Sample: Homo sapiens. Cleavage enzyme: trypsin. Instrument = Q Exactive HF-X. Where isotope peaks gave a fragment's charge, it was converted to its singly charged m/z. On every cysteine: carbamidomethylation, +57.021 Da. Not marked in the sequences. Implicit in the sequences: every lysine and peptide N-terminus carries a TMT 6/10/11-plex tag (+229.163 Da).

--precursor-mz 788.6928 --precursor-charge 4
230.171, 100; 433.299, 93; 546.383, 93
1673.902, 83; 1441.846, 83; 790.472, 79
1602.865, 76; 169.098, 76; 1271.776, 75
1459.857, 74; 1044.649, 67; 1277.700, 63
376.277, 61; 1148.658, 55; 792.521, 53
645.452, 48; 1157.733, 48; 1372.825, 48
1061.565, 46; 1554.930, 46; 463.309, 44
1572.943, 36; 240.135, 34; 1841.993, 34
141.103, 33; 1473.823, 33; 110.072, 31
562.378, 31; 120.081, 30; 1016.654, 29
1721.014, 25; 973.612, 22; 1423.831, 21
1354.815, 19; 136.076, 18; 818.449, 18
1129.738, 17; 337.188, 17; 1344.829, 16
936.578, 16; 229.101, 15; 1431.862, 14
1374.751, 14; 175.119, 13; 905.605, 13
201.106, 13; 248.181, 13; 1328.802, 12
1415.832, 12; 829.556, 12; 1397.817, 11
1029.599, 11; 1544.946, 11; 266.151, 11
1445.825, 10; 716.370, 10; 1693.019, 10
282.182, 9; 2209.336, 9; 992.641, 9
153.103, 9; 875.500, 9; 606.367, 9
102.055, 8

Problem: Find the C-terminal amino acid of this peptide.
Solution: Lysine, K.

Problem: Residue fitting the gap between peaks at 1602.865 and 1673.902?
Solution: The match is alanine (A): gap 71.037, residue mass 71.037.

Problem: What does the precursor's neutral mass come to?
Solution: Taking the proton mass 1.00728 off the m/z and then multiplying by 4 gives 3150.742 Da.

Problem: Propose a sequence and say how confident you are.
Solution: FAKMPDEPVEAPALPAPAAPMVSK (99%)

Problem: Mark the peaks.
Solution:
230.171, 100 [intact tag]; 433.299, 93 [?]; 546.383, 93 [?]
1673.902, 83 [b11]; 1441.846, 83 [?]; 790.472, 79 [y5]
1602.865, 76 [b10]; 169.098, 76 [?]; 1271.776, 75 [?]
1459.857, 74 [?]; 1044.649, 67 [?]; 1277.700, 63 [b7]
376.277, 61 [y1]; 1148.658, 55 [b6]; 792.521, 53 [?]
645.452, 48 [?]; 1157.733, 48 [?]; 1372.825, 48 [?]
1061.565, 46 [?]; 1554.930, 46 [?]; 463.309, 44 [y2]
1572.943, 36 [?]; 240.135, 34 [internal APA]; 1841.993, 34 [b13]
141.103, 33 [?]; 1473.823, 33 [b9]; 110.072, 31 [?]
562.378, 31 [y3]; 120.081, 30 [immonium F]; 1016.654, 29 [?]
1721.014, 25 [?]; 973.612, 22 [?]; 1423.831, 21 [?]
1354.815, 19 [?]; 136.076, 18 [?]; 818.449, 18 [?]
1129.738, 17 [?]; 337.188, 17 [internal PAPA]; 1344.829, 16 [?]
936.578, 16 [b4]; 229.101, 15 [?]; 1431.862, 14 [?]
1374.751, 14 [b8]; 175.119, 13 [?]; 905.605, 13 [?]
201.106, 13 [?]; 248.181, 13 [?]; 1328.802, 12 [?]
1415.832, 12 [?]; 829.556, 12 [?]; 1397.817, 11 [?]
1029.599, 11 [y8]; 1544.946, 11 [?]; 266.151, 11 [internal PAP]
1445.825, 10 [a9]; 716.370, 10 [?]; 1693.019, 10 [?]
282.182, 9 [internal PAL]; 2209.336, 9 [?]; 992.641, 9 [?]
153.103, 9 [?]; 875.500, 9 [?]; 606.367, 9 [?]
102.055, 8 [immonium E]

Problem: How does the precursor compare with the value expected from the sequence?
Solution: With a calculated m/z of 788.6930, the error comes to -0.3 ppm.

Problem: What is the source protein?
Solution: Bromodomain-containing protein 3 (BRD3, Q15059), residues 412 to 435.

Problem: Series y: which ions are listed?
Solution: y1, y2, y3, y5 and y8.

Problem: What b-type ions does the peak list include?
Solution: b4, b6, b7, b8, b9, b10, b11 and b13.